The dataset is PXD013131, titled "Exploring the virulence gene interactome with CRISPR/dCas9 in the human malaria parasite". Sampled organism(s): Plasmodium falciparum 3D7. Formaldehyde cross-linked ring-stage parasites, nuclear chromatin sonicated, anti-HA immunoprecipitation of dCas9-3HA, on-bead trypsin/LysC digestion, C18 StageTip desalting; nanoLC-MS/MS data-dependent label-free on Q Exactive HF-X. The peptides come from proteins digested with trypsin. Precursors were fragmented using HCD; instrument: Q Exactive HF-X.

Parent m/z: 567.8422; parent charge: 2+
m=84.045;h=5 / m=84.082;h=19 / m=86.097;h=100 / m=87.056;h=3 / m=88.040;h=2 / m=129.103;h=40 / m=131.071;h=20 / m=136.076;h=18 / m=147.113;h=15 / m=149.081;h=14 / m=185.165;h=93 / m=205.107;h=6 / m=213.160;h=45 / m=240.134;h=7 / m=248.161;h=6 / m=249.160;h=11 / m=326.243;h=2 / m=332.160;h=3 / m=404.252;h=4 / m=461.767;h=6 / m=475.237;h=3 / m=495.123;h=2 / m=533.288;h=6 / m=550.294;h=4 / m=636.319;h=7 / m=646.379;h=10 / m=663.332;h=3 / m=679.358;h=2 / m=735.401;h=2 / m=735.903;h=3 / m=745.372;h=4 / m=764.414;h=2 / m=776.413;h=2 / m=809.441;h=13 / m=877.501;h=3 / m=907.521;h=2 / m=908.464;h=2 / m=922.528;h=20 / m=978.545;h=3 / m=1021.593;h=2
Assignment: LVLYLEKEK [very strong, 99%]
Precursor mass error: +0.2 ppm
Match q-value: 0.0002
Protein: Kelch protein K13 (PF3D7_1343700, Q8IDQ2)
Location: 318-326
Species: Plasmodium falciparum
Precursor neutral mass: 1133.670 Da
Order taken from the database: K7-E8
Interpreted peaks: imm. E-H2O (84.045), imm. K-NH3 (84.082), imm. L/I (86.097), y1-H2O (129.103), imm. Y (136.076), y1 (147.113), a2 (185.165), b2 (213.160), b3 (326.243), y3 (404.252), y7++ (461.767), y4 (533.288), y5 (646.379), y6 (809.441), y7 (922.528), y8 (1021.593)